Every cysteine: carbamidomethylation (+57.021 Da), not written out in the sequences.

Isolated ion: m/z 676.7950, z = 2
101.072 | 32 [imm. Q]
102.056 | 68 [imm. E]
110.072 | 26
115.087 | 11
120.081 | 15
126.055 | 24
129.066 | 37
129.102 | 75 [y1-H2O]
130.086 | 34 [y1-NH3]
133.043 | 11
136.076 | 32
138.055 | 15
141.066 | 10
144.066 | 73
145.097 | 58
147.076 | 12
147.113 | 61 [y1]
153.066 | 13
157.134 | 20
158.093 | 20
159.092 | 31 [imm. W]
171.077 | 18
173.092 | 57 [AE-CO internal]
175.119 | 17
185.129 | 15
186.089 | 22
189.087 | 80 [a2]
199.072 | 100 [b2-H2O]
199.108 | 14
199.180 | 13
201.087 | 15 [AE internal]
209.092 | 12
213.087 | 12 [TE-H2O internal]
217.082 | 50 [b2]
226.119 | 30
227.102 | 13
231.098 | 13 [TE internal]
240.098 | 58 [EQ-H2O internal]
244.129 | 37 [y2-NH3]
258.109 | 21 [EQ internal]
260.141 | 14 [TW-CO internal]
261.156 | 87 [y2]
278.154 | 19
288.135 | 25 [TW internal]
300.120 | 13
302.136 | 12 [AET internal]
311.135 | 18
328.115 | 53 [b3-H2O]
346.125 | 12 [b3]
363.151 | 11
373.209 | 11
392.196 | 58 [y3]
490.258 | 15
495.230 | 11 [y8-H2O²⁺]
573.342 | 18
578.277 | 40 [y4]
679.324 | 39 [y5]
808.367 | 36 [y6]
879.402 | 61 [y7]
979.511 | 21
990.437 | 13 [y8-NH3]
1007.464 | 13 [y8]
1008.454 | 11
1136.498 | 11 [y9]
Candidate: DTEQAETWMNK, 99%
Molecular formula: C56H85N15O22S
Theoretical neutral mass: 1351.5714 Da
Share of listed intensity explained: 65%

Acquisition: Proteolytic enzyme: trypsin. Fragmentation | HCD.